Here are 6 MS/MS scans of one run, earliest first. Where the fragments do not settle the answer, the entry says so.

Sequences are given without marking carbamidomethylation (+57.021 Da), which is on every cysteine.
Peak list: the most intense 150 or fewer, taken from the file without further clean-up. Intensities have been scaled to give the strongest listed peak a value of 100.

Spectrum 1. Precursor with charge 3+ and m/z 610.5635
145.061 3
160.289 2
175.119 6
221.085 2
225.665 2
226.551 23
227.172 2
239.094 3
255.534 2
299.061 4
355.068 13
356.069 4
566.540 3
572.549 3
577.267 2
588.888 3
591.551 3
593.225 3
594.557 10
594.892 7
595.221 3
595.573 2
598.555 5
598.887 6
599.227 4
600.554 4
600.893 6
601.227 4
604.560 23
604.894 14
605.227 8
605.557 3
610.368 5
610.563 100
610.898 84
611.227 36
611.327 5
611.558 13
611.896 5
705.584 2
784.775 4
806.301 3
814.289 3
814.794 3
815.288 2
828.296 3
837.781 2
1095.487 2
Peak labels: none
ID: no confident match
Neutral mass: 1828.669 Da

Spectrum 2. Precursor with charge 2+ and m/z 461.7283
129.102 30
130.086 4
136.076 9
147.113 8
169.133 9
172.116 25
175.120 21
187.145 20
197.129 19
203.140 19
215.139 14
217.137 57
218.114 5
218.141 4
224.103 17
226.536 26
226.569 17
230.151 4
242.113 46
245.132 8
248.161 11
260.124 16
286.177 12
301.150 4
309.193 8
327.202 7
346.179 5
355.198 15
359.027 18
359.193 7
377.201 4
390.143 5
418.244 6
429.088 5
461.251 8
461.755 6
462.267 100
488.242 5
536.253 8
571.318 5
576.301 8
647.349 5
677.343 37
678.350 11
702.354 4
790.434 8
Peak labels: none
ID: not identified
Neutral mass: 921.442 Da

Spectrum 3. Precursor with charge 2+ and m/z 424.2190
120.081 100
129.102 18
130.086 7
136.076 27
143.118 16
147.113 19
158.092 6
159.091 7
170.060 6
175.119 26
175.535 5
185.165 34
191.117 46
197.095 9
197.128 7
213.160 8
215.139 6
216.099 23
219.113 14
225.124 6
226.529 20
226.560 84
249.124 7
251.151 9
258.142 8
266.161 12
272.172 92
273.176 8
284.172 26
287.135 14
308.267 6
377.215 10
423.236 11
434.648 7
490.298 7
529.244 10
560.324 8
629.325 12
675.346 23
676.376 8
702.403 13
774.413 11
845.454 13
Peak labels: none
ID: unassigned
Neutral mass: 846.423 Da

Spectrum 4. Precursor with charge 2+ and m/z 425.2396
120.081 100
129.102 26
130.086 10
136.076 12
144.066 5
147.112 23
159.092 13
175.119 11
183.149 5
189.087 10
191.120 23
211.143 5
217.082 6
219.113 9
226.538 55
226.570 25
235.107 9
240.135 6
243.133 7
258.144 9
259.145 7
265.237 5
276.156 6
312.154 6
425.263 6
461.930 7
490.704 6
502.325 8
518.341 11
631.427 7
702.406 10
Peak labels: 147.112 = y1 +K | 276.156 = y2 +E | 502.325 = y4 +LI | 702.406 = y6 +AE | 219.113 = b2 +FA | 129.102 = y1-H2O | 130.086 = y1-NH3 | 258.144 = y2-H2O | 191.120 = a2 | 243.133 = internal-EL | 120.081 = imm(F)
ID: FAELIEK
How sure: 85%
Monoisotopic mass: 848.4644 Da | Mass error: +0.3 ppm | Neutral mass: 848.465 Da

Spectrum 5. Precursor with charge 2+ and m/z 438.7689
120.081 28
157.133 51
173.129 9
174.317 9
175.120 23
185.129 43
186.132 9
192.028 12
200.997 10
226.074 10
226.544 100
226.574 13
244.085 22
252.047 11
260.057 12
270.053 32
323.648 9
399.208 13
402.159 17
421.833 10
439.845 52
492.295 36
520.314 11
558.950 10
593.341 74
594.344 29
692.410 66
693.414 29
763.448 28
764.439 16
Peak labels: 175.120 = y1 +R | 492.295 = y4 +GIF | 593.341 = y5 +T | 692.410 = y6 +V | 763.448 = y7 +A | 185.129 = b2 +LA | 157.133 = a2 | 120.081 = imm(F) | 186.132 = b2 iso1 | 594.344 = y5 iso1 | 693.414 = y6 iso1
ID: LAVTGIFR
How sure: 95%
Monoisotopic mass: 875.5229 Da | Mass error: +0.4 ppm | Neutral mass: 875.523 Da

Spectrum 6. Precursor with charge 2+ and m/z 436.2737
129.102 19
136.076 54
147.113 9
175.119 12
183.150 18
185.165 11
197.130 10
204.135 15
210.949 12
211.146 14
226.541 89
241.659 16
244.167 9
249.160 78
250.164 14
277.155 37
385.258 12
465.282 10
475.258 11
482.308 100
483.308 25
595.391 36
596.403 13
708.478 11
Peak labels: 175.119 = y1 +R | 385.258 = y3 +PL | 482.308 = y4 +P | 241.659 = y4++ | 595.391 = y5 +I | 708.478 = y6 +L | 277.155 = b2 +YL | 465.282 = y4-NH3 | 249.160 = a2 | 183.150 = internal-IP-CO | 211.146 = internal-IP | 136.076 = imm(Y) | 250.164 = a2 iso1 | 483.308 = y4 iso1
ID: YLIPPLR
How sure: 90%
Monoisotopic mass: 870.5327 Da | Mass error: +0.1 ppm | Neutral mass: 870.533 Da

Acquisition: The sample was obtained from Fomitopsis pinicola. Enzymatic digestion was performed using trypsin. Instrument = Orbitrap Exploris 480.